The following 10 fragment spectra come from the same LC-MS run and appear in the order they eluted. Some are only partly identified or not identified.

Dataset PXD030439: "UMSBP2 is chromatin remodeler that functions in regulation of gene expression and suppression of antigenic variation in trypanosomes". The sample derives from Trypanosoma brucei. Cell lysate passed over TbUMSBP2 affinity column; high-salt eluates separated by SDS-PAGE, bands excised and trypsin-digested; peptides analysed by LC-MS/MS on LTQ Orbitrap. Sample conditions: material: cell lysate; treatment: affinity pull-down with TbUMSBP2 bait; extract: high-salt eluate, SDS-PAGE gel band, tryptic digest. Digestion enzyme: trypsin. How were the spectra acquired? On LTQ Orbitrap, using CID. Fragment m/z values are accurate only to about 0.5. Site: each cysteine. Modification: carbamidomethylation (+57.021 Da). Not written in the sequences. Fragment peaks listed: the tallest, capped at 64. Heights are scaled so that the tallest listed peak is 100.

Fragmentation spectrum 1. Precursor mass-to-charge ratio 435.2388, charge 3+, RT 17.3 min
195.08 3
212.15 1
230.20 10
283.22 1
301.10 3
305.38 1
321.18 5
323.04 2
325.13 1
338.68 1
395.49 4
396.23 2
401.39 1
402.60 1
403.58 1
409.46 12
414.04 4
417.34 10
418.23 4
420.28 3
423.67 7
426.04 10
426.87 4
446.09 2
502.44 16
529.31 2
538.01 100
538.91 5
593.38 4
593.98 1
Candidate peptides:
1. TQAITISNDKGR 0.90
Explained intensity: 60%; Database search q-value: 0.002; From protein: Heat shock 70 kDa protein, putative (Tb07.29K4.620, Q57VR7); Species: Trypanosoma brucei
Marked peaks:
230.20	b(2)
301.10	b(3)
414.04	b(4)
502.44	y(9)^2
538.01	y(10)^2

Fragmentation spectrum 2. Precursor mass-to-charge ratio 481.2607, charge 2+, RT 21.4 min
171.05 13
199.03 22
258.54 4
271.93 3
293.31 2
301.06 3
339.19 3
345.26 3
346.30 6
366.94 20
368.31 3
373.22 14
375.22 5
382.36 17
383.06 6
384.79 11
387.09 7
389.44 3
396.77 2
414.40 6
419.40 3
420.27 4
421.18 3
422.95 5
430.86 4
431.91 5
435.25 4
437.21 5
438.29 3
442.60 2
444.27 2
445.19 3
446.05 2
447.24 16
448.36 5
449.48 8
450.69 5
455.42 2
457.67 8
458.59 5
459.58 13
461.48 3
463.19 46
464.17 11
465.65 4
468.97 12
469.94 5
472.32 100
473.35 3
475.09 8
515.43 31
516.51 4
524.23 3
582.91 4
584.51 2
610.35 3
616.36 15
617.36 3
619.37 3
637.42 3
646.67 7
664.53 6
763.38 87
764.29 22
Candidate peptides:
1. VVFTPENR 0.45
2. none of these 0.55
Marked peaks:
171.05	a(2)
199.03	b(2)
346.30	b(3)
373.22	y(6)-18^2
382.36	y(6)^2
447.24	b(4)
448.36	b(4) 13C
472.32	parent-18^2
515.43	y(4)
516.51	y(4) 13C
616.36	y(5)
617.36	y(5) 13C
763.38	y(6)
764.29	y(6) 13C

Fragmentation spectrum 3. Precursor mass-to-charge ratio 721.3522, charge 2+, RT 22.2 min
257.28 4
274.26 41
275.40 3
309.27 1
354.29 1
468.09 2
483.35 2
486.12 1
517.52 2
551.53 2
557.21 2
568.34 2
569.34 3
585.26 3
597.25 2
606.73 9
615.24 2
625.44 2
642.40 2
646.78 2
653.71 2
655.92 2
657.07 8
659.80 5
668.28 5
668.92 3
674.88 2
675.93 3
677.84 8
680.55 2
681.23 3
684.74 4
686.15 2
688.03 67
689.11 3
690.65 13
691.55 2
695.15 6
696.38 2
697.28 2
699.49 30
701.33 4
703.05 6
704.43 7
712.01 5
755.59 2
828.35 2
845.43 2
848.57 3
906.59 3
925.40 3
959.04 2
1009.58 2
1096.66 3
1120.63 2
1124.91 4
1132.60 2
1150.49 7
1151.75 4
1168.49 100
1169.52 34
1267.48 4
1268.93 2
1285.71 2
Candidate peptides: no peptide assigned

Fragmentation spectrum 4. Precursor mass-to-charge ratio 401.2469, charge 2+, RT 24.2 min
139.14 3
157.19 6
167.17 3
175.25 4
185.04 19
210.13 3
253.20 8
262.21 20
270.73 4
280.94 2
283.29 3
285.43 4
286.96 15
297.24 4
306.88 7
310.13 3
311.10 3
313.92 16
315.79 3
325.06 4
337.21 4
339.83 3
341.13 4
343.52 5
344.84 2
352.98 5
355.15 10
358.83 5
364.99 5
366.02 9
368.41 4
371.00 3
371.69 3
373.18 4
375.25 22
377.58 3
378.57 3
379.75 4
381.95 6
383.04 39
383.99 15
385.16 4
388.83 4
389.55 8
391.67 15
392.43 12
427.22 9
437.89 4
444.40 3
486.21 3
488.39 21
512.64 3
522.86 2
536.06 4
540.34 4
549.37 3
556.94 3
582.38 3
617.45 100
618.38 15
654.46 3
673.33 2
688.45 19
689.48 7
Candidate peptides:
1. IAELLSR 0.99
Explained intensity: 45%; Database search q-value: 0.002; From protein: Paraflagellar rod component, putative (Tb11.01.5100, Q382I7); Species: Trypanosoma brucei
Marked peaks:
167.17	b(2)-18
175.25	y(1)
185.04	b(2)
262.21	y(2)
375.25	y(3)
427.22	b(4)
488.39	y(4)
540.34	b(5)
617.45	y(5)
618.38	y(5) 13C
688.45	y(6)
689.48	y(6) 13C

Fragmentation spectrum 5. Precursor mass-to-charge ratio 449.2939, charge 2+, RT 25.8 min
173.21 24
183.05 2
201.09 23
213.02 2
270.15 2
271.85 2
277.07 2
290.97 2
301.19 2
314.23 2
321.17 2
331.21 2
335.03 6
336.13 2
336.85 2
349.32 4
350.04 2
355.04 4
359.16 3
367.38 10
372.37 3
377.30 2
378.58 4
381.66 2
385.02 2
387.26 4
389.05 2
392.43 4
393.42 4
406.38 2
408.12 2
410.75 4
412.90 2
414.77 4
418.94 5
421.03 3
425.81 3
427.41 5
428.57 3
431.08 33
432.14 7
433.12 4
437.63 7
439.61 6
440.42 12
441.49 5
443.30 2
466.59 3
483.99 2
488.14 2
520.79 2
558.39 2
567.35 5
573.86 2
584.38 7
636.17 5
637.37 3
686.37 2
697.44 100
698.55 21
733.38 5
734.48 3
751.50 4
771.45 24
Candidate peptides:
1. TVLQPVLK 0.40
2. none of these 0.60
Marked peaks:
173.21	a(2)
201.09	b(2)
314.23	b(3)
359.16	y(3)
440.42	parent-18^2
567.35	y(5)-17
584.38	y(5)
697.44	y(6)
698.55	y(6) 13C
733.38	b(7)-18
751.50	b(7)

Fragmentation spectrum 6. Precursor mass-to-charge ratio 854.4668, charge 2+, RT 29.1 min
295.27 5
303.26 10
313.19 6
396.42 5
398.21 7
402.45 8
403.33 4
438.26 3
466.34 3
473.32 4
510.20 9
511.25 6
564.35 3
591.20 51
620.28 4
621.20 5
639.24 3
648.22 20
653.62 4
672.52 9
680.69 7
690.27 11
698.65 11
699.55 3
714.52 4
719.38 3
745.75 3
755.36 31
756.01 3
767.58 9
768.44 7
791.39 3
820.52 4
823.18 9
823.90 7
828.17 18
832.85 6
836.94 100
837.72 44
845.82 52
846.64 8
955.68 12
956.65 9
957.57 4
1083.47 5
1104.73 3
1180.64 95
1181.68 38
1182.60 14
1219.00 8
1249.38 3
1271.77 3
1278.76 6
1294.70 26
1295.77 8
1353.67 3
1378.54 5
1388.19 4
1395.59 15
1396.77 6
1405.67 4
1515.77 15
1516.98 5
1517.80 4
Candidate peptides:
1. QAITNPQSTFFAVKR 0.99
Explained intensity: 57%; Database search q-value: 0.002; From protein: Heat shock 70 kDa protein, mitochondrial, putative (Tb06.4F7.750, Q585X3); Species: Trypanosoma brucei
Marked peaks:
295.27	b(3)-18
303.26	y(2)
313.19	b(3)
396.42	b(4)-18
402.45	y(3)
473.32	y(4)
510.20	b(5)-18
591.20	y(10)^2
620.28	y(5)
648.22	y(11)^2
698.65	y(12)^2
755.36	y(13)^2
767.58	y(6)
845.82	parent-18^2
955.68	y(8)
956.65	y(8) 13C
1180.64	y(10)
1181.68	y(10) 13C
1278.76	a(12)
1294.70	y(11)
1295.77	y(11) 13C
1395.59	y(12)
1396.77	y(12) 13C
1405.67	b(13)
1515.77	b(14)-18

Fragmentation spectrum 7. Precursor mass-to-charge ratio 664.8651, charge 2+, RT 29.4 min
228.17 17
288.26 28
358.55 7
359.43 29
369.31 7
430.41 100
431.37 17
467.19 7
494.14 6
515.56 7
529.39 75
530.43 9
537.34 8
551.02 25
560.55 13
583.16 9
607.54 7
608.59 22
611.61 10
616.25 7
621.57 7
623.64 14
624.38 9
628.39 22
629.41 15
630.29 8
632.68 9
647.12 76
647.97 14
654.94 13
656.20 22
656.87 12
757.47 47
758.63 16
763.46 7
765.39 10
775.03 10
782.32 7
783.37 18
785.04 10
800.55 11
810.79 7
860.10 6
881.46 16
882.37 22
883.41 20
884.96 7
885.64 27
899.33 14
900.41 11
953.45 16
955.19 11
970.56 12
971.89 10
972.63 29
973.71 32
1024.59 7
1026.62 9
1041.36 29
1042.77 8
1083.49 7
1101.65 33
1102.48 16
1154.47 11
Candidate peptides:
1. LNESQEVVAALR 0.99
Explained intensity: 55%; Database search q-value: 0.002; From protein: GMP synthase (glutamine-hydrolyzing) (Tb07.43M14.550, Q57V01); Species: Trypanosoma brucei
Marked peaks:
228.17	b(2)
288.26	y(2)
359.43	y(3)
430.41	y(4)
431.37	y(4) 13C
529.39	y(5)
530.43	y(5) 13C
608.59	y(11)^2
628.39	y(6)
656.20	parent-18^2
757.47	y(7)
758.63	y(7) 13C
782.32	b(7)-18
783.37	b(7)-17
800.55	b(7)
881.46	b(8)-18
882.37	b(8)-17
885.64	y(8)
953.45	b(9)-17
970.56	b(9)
972.63	y(9)
1024.59	b(10)-17
1083.49	y(10)-18
1101.65	y(10)
1102.48	y(10) 13C

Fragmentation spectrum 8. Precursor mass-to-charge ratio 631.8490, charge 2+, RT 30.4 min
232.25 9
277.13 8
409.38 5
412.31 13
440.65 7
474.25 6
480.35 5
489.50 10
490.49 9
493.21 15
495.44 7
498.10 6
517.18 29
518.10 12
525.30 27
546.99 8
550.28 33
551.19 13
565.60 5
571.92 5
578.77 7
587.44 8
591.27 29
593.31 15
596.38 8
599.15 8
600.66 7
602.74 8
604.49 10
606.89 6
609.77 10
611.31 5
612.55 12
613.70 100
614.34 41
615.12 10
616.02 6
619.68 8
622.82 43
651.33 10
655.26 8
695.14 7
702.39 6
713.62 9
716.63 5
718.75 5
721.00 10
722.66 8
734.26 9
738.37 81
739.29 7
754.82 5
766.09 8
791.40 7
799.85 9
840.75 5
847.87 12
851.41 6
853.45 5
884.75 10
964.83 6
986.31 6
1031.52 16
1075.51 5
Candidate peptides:
1. AVQLLSTGNFGR 0.99
Explained intensity: 35%; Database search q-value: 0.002; From protein: ATP-dependent RNA helicase (Tb10.70.6180, Q38C70); Species: Trypanosoma brucei
Marked peaks:
232.25	y(2)
412.31	b(4)
493.21	y(4)
525.30	b(5)
546.99	y(10)^2
550.28	y(5)
551.19	y(5) 13C
596.38	y(11)^2
622.82	parent-18^2
651.33	y(6)
738.37	y(7)
739.29	y(7) 13C
851.41	y(8)
1031.52	b(10)
1075.51	y(10)-17

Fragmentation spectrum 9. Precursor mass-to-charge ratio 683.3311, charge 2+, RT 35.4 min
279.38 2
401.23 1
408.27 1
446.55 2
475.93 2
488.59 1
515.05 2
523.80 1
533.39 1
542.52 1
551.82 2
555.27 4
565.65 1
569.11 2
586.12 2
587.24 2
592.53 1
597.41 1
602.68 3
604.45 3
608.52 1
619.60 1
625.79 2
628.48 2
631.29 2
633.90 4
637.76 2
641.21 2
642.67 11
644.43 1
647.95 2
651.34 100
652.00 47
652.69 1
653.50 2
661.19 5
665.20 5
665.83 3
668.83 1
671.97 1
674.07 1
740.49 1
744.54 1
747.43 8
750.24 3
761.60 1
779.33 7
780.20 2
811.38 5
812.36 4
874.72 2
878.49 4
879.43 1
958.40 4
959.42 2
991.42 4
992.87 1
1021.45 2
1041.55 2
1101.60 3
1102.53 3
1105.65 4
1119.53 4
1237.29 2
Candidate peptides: unassigned

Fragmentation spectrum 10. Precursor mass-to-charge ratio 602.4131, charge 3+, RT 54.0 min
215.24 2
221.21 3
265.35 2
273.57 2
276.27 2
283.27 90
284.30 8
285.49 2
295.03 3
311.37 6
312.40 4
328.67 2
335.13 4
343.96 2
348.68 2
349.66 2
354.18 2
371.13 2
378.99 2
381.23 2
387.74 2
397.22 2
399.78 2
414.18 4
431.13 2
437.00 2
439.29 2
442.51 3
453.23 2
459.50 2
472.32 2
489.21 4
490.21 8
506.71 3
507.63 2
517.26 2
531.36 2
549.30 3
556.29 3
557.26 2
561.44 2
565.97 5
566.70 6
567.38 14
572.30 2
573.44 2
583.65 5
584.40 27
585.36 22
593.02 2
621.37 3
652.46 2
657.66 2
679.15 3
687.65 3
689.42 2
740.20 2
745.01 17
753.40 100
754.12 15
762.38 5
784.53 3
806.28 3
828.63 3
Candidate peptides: unknown